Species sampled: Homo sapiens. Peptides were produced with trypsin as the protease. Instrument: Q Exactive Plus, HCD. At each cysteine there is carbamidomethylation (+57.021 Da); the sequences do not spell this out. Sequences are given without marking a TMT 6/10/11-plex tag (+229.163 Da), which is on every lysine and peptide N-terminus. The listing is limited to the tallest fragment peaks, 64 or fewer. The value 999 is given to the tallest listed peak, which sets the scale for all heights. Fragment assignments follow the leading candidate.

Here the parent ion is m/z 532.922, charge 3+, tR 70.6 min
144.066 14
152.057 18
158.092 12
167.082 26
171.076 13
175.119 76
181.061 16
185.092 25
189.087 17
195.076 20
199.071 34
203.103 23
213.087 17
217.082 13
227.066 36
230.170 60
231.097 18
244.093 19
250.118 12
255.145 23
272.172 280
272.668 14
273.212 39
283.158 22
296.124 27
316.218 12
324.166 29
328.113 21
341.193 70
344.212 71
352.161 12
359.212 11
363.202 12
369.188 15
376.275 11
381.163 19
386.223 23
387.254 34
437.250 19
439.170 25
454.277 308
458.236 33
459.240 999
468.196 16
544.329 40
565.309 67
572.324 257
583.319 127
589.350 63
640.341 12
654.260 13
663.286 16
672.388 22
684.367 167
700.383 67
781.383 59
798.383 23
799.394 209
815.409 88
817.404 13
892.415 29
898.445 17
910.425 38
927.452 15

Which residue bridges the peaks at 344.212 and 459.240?
Observed difference: 115.028. Matching residue: aspartate (D). Residue mass: 115.027.

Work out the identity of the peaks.
175.119: y1 +R; 272.172: y2 +P; 439.170: y3 +S[+79.9663]; 344.212: b1 +N; 459.240: b2 +D; 572.324: b3 +L; 700.383: b4 +Q; 815.409: b5 +D; 158.092: y1-NH3; 255.145: y2-NH3; 341.193: y3-H3PO4; 454.277: y4-H3PO4; 583.319: y5-H3PO4; 663.286: y5-H2O; 684.367: y6-H3PO4; 799.394: y7-H3PO4; 927.452: y8-H3PO4; 798.383: b5-NH3; 898.445: b6-H2O; 316.218: a1; 544.329: a3; 672.388: a4; 189.087: internal DT-CO; 199.071: internal DT-H2O; 203.103: internal TE-CO; 213.087: internal TE-H2O; 217.082: internal DT; 231.097: internal TE; 244.093: internal QD; 230.170: whole tag

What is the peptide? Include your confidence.
* NDLQDTEIS[+79.9663]PR (99%)

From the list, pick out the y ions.
y1, y2 and y3.

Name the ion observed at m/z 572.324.
The ion b3 gives the peak at m/z 572.324; it corresponds to the first 3 residues (NDL), charge 1+.